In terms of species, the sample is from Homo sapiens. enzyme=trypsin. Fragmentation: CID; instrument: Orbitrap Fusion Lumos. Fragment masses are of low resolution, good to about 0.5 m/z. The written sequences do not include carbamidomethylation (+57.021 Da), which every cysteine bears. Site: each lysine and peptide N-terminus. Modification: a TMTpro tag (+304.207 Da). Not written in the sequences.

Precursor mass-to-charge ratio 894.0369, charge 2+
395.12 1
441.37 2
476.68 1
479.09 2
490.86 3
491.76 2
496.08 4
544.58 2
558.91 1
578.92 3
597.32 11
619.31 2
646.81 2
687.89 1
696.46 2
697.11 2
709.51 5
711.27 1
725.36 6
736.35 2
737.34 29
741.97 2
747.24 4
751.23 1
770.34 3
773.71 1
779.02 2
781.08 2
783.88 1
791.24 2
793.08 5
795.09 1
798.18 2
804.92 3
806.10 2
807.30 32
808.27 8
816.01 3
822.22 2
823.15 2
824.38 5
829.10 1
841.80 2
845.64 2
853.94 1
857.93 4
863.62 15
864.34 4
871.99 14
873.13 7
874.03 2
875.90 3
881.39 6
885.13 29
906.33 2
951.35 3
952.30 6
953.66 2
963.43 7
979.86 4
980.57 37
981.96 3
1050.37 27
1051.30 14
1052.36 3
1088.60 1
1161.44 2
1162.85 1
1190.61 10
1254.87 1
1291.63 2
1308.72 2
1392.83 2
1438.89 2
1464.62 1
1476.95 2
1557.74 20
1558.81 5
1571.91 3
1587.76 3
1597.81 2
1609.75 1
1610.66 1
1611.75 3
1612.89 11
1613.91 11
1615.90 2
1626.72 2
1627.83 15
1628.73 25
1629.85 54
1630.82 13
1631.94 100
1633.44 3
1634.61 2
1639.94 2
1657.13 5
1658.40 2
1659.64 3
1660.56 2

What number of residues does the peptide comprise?
It contains 11 residues.

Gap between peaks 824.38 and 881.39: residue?
The gap equals 57.01 and corresponds to glycine (G), which has a residue mass of 57.02.

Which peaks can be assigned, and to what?
496.08 = y4 | 597.32 = y5 | 807.30 = y7 | 906.33 = y8 | 1050.37 = y10 | 737.34 = b1 | 824.38 = b2 | 881.39 = b3 | 980.57 = b4 | 1190.61 = b6 | 1291.63 = b7 | 1612.89 = b10 | 863.62 = b3-H2O | 864.34 = b3-NH3 | 709.51 = a1 | 885.13 = precursor-H2O^2 | 808.27 = y7 iso1 | 1051.30 = y10 iso1 | 1613.91 = b10 iso1

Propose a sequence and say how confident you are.
KSGVPLTTGYR 99%

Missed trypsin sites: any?
Missed cleavage count: 1; located after K1.